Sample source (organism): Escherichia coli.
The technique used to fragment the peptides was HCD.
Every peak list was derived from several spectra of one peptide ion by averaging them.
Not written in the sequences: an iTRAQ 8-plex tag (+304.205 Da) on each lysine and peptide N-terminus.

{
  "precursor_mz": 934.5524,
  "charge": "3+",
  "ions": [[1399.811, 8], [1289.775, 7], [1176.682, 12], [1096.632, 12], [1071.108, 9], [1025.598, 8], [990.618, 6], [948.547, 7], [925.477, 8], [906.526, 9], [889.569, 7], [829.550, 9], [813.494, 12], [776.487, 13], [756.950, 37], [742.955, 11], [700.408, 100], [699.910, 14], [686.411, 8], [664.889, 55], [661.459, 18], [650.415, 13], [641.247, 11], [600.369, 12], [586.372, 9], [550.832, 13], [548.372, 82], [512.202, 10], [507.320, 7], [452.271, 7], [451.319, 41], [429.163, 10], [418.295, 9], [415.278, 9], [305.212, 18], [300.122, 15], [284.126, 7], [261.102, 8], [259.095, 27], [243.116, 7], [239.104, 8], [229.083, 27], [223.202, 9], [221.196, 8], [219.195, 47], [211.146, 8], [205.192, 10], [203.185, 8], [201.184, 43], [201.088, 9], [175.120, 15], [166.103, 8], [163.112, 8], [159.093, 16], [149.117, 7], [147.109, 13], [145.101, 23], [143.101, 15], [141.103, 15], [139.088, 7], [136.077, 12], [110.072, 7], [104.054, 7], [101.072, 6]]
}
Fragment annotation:
ion	m/z
b7++	700.408
y2+	548.372
b6++	664.889
y1+	451.319
b8++	756.950
whole tag	305.212
y3+	661.459
y4+	776.487
b4++	550.832
y8+	1176.682
b9++	813.494
b5++	600.369
internal EA	201.088
b14++	1071.108
b11++	906.526
b7+	1399.811
internal LP	211.146
y9+	1289.775
b3++	507.320
y5+	889.569
y6+	990.618
Top candidate: FKESVEAILGETLDLPK (0.99)
Chemical formula: C107[13C]21H213N28[15N]3O37
Monoisotopic mass: 2800.6354 Da
Intensity explained: 47%
Source protein: Threonine synthase (thrC, P00934)
Residues: 382-398
Protein's organism: Escherichia coli